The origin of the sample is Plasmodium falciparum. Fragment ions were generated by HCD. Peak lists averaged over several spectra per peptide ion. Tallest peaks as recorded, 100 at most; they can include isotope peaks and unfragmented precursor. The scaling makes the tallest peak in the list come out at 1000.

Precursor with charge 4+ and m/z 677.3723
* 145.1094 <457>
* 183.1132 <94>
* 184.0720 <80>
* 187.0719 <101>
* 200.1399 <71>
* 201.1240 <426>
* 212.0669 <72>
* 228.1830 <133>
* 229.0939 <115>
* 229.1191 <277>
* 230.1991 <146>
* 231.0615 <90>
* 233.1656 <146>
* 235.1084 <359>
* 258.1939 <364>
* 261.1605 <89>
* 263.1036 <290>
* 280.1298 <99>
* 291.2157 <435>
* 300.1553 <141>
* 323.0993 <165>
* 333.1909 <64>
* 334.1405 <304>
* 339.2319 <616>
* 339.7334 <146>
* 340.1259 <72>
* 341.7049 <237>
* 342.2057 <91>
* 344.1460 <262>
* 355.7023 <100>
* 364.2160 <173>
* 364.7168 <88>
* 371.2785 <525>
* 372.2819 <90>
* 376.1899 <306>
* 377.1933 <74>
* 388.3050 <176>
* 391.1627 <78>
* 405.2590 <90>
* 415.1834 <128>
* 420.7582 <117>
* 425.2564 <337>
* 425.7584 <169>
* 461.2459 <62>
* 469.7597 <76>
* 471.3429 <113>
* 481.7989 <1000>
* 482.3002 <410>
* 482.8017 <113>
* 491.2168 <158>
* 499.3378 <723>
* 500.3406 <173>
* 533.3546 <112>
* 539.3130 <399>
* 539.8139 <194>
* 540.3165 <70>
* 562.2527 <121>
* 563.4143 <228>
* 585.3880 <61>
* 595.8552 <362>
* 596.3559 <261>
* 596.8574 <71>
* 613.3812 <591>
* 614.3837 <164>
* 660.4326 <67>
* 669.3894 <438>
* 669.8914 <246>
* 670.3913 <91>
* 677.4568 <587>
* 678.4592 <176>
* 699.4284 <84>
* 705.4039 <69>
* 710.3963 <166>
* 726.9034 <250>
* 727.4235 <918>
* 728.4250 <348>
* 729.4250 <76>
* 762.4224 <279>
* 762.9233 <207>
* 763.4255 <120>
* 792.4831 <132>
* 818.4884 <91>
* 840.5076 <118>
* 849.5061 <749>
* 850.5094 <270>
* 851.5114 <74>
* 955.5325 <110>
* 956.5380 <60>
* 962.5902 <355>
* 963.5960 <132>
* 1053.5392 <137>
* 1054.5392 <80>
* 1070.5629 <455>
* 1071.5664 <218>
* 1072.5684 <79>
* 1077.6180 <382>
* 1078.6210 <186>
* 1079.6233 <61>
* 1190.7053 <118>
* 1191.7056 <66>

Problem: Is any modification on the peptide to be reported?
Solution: Yes, it bears an iTRAQ 4-plex tag on the N-terminus, an iTRAQ 4-plex tag on K19 and an iTRAQ 4-plex tag on K20.

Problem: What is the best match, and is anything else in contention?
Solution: (+144.10)-ILQNNLDDIADFLDIGDNK(+144.10)K(+144.10)
Chance of being right: 99%
Could also be: n/a

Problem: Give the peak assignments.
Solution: [(145.1094, "cleaved tag"), (187.0719, "int(AD)"), (201.1240, "int(LD-CO)"), (229.0939, "int(NN)"), (229.1191, "int(LD)"), (230.1991, "a1"), (231.0615, "int(DD)"), (233.1656, "int(FL-CO)"), (235.1084, "int(DF-CO)"), (258.1939, "b1"), (261.1605, "int(FL)"), (263.1036, "int(DF)"), (291.2157, "y1"), (300.1553, "int(DIA)"), (334.1405, "int(ADF)"), (339.2319, "y3^2+"), (339.7334, "y3^2+ M+1"), (342.2057, "int(LDI)"), (344.1460, "int(LDD)"), (371.2785, "b2"), (372.2819, "b2 M+1"), (376.1899, "int(DFL)"), (377.1933, "int(DFL) M+1"), (415.1834, "int(DDIA)"), (425.2564, "y5^2+"), (425.7584, "y5^2+ M+1"), (471.3429, "a3"), (481.7989, "y6^2+"), (482.3002, "y6^2+ M+1"), (482.8017, "y6^2+ M+2"), (491.2168, "int(DFLD)"), (499.3378, "b3"), (500.3406, "b3 M+1"), (539.3130, "y7^2+"), (539.8139, "y7^2+ M+1"), (540.3165, "y7^2+ M+2"), (563.4143, "y2"), (585.3880, "a4"), (595.8552, "y8^2+"), (596.3559, "y8^2+ M+1"), (596.8574, "y8^2+ M+2"), (613.3812, "b4"), (614.3837, "b4 M+1"), (660.4326, "y3-NH3"), (669.3894, "y9^2+"), (669.8914, "y9^2+ M+1"), (670.3913, "y9^2+ M+2"), (699.4284, "a5"), (710.3963, "b5-NH3"), (726.9034, "y10^2+"), (727.4235, "b5"), (728.4250, "b5 M+1"), (729.4250, "b5 M+2"), (762.4224, "y11^2+"), (762.9233, "y11^2+ M+1"), (763.4255, "y11^2+ M+2"), (792.4831, "y4"), (840.5076, "b6"), (849.5061, "y5"), (850.5094, "y5 M+1"), (851.5114, "y5 M+2"), (955.5325, "b7"), (956.5380, "b7 M+1"), (962.5902, "y6"), (963.5960, "y6 M+1"), (1053.5392, "b8-NH3"), (1054.5392, "b8-NH3 M+1"), (1070.5629, "b8"), (1071.5664, "b8 M+1"), (1072.5684, "b8 M+2"), (1077.6180, "y7"), (1078.6210, "y7 M+1"), (1079.6233, "y7 M+2"), (1190.7053, "y8"), (1191.7056, "y8 M+1")]

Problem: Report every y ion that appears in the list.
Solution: y1, y2, y3, y4, y5, y6, y7, y8, y9, y10 and y11.

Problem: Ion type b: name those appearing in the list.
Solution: b1, b2, b3, b4, b5, b6, b7 and b8.

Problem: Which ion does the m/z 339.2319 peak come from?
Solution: The peak at m/z 339.2319 is y3^2+: the last 3 residues (NKK), charge 2+.